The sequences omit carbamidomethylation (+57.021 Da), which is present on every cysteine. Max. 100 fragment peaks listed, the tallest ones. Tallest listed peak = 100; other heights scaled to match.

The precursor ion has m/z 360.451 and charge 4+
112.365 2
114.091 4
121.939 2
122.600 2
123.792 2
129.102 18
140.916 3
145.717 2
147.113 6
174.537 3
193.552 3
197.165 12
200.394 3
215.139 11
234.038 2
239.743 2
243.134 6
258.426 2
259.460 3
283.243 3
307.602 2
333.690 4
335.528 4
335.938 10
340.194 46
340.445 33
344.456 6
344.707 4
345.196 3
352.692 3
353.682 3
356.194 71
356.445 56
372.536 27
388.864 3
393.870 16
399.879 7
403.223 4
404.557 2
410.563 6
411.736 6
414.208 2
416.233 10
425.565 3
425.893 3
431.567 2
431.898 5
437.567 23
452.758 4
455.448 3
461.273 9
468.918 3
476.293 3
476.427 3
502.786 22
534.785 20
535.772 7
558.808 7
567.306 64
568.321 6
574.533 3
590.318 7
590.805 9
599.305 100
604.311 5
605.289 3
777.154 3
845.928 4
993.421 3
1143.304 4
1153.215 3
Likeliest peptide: KIEM[Oxidation]VRAYREK, 0.99
Modifications: oxidation on M4
Elemental formula: C62H107N19O18S
Calculated mass: 1437.7762 Da
Matched intensity: 56%
From protein: 14-3-3 protein gamma (YWHAG, P61981)
Organism: Homo sapiens
Residues the ladder does not order: R6-E10
Peak labels: y1-H2O = 129.102; y1 = 147.113; p-CH4SO^4 = 344.456; p-CH4SO^4 M+1 = 344.707; p-NH3^4 = 356.194; p-NH3^4 M+1 = 356.445; y9^3 = 399.879; y6-NH3^2 = 403.223; y6^2 = 411.736; b10^3 = 431.567; y10^3 = 437.567; y7-NH3^2 = 452.758; y7^2 = 461.273; y8-CH4SO^2 = 502.786; y8^2 = 534.785; y9-CH4SO^2 = 567.306; y9^2 = 599.305

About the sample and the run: Organism of origin: Homo sapiens. For digestion, trypsin was used. Fragmentation mode: HCD.